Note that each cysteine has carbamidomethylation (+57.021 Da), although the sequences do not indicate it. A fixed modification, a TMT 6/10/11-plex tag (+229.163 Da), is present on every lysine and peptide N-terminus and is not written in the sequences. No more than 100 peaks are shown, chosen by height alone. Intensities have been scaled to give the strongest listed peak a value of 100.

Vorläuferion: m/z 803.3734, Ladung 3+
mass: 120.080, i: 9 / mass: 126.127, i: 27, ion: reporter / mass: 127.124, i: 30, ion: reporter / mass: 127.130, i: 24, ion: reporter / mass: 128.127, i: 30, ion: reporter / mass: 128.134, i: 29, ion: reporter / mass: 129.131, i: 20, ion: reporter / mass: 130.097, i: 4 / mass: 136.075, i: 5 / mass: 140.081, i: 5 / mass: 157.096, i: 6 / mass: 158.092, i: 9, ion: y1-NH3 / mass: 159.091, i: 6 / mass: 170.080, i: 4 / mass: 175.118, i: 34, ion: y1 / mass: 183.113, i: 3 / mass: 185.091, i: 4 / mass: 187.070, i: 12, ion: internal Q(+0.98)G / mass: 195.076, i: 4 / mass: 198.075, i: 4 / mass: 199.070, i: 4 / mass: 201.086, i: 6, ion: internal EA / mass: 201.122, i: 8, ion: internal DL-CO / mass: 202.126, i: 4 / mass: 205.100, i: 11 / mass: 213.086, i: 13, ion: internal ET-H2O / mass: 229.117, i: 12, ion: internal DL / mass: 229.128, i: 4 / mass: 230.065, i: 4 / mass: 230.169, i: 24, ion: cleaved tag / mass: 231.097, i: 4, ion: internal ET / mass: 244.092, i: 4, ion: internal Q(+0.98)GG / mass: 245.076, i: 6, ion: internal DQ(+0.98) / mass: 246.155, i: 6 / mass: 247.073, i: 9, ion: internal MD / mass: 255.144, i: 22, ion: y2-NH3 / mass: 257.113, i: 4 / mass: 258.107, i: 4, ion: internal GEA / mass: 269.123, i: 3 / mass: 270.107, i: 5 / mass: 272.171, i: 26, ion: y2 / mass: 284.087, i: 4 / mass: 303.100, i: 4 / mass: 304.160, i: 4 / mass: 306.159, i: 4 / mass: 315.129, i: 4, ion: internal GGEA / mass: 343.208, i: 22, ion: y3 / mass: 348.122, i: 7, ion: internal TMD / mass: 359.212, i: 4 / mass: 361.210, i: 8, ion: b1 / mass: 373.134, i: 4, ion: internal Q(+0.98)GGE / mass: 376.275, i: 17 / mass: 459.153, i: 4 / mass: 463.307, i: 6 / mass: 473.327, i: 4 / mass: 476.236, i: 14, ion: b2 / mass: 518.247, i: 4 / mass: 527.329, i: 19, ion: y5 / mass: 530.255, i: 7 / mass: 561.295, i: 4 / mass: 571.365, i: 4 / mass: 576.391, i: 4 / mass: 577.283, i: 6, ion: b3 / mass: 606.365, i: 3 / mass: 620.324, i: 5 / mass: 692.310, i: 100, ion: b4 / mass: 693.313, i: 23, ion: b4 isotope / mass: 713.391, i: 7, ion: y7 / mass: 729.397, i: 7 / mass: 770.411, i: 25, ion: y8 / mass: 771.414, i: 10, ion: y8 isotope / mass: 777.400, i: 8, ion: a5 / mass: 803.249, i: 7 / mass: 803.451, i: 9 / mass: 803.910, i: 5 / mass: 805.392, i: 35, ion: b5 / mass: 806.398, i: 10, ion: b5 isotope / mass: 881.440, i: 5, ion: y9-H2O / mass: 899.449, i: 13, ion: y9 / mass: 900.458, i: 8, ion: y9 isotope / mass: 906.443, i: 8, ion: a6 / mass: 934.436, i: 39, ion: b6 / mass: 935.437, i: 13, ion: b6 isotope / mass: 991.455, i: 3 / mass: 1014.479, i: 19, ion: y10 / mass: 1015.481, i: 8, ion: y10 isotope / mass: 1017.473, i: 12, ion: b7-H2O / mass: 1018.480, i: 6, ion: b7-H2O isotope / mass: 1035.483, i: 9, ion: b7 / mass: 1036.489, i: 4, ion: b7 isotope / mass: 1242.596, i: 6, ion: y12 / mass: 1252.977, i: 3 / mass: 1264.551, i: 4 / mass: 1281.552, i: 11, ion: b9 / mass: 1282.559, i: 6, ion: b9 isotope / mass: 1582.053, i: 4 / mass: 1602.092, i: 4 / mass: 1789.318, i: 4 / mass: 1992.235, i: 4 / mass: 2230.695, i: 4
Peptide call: MDTDLETMDLDQ(+0.98)GGEALAPR
How sure: 0.99
Alternative assignments: none in contention
Elemental formula: C96[13C]4H163N24[15N]O39S2
Calculated mass: 2407.1086 Da
From protein: U5 small nuclear ribonucleoprotein 200 kDa helicase (SNRNP200, O75643)
Order taken from the database: G14-E15, A16-L17

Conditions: Material from Homo sapiens was analysed. The sample: strain: HuCCT1; material: biliary tract cancer cells; extract: whole proteome. The protein sample was treated with trypsin for digestion. The mass spectrometer was Q Exactive.